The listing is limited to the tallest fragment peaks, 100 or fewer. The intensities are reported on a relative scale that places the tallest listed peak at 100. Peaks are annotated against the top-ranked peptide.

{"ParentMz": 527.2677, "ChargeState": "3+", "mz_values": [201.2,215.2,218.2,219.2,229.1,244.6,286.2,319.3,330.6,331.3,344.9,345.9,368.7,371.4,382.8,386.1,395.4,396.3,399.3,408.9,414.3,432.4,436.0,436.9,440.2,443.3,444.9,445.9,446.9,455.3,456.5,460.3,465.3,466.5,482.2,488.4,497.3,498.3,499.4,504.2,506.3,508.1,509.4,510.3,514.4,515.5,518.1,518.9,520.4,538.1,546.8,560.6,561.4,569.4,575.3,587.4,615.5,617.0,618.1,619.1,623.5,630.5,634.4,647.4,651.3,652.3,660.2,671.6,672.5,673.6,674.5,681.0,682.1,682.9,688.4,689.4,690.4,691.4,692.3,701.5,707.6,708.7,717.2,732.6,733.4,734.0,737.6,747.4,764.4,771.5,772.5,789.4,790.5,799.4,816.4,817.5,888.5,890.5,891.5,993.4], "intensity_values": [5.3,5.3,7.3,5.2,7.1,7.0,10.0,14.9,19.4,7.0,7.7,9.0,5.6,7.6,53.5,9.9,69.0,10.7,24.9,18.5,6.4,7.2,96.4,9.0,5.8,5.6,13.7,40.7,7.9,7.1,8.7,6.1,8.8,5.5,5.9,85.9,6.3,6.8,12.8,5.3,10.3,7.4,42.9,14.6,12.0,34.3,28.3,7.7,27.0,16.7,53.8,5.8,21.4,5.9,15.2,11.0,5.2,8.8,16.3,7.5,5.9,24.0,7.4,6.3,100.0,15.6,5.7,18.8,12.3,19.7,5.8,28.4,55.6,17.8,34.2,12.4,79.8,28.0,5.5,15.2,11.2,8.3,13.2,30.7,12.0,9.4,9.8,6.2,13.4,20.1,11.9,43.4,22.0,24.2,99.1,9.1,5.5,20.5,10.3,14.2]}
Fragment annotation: 488.4 y4; 587.4 y5; 701.5 y6; 816.4 y7; 408.9 y7 2+; 465.3 y8 2+; 651.3 b5; 764.4 b6; 382.8 b6 2+; 440.2 b7 2+; 993.4 b8; 497.3 b8 2+; 546.8 b9 2+; 538.1 b4 or b9-H2O 2+; 652.3 b5 M+1; 817.5 y7 M+1
Peptide call: MYENLIDNVPMLK - 0.99
Molecular formula: C70H114N16O21S2; Share of listed intensity explained: 28%; Backbone bonds with an ion: 5 of 12; Neutral mass: 1578.781 Da; Residues the ladder does not order: M1-L5, P10-K13

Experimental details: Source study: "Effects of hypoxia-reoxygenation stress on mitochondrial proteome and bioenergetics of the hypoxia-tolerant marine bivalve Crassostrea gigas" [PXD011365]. The sample was taken from Magallana gigas. Experimental condition: material: gill mitochondria; extract: phosphoprotein-enriched mitochondrial proteins. The sample was digested using trypsin. Expect fragment mass errors of up to 0.5 m/z.